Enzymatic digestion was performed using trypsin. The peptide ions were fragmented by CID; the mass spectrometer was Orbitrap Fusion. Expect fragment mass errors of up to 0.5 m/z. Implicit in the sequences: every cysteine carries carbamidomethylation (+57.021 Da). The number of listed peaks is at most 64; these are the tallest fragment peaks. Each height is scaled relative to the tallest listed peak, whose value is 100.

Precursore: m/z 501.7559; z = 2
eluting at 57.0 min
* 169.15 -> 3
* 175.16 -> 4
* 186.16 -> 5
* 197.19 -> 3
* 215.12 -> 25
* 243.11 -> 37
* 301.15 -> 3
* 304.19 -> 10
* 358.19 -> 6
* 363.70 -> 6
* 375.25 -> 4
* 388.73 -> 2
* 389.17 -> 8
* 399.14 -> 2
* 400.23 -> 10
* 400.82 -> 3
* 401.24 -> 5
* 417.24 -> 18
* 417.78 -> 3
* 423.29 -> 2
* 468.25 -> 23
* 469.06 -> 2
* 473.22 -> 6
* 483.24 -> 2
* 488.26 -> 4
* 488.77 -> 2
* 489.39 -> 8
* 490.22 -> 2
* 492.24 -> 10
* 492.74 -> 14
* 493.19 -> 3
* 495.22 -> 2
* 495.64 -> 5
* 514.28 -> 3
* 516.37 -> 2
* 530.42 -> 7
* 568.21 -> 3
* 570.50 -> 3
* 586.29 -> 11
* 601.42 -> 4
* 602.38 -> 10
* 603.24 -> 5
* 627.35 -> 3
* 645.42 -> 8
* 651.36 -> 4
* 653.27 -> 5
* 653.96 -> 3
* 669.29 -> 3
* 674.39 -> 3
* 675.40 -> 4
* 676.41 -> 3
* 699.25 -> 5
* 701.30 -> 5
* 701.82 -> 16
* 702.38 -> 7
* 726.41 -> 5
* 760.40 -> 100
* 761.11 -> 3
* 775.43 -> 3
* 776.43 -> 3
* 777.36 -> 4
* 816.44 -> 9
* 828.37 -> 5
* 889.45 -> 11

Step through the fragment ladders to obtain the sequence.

The precursor m/z of 501.7559 at charge 2+ translates to a neutral mass of 1001.497 Da.

Stepping through the y ions from the C-terminus, beginning from water plus a proton (19.018):
y1 175.16: +156.14 = R
y2 304.19: +129.03 = E
y3 417.24: +113.05 = L/I
y4 530.42: +113.18 = L/I
y5 645.42: +115.00 = D
y6 760.40: +114.98 = D
y7 889.45: +129.05 = E
From the end of the y ladder to the whole peptide (MH+): 113.05 = L/I

Stepping through the b ions from the N-terminus, beginning from a proton (1.007):
b2 243.11: +242.10 = a gap that fits E + L/I, or K/Q + N (order open)
b3 358.19: +115.08 = D
b4 473.22: +115.03 = D
b5 586.29: +113.07 = L/I
b7 828.37: +242.08 = a gap that fits E + L/I, or K/Q + N (order open)
Subtracting water and the last b ion from MH+: 156.12 = R

The match is LEDDLIER (calculated mass 1001.503 Da). The mass differences alone cannot distinguish L from I.

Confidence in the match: 0.99
Fragment ions: 760.40 y6; 243.11 b2; 215.12 a2; 417.24 y3; 492.74 precursor-H2O^2+; 889.45 y7; 586.29 b5; 400.23 y3-NH3; 304.19 y2; 645.42 y5; 530.42 y4; 473.22 b4; 358.19 b3; 828.37 b7; 175.16 y1; 568.21 b5-H2O; 627.35 y5-H2O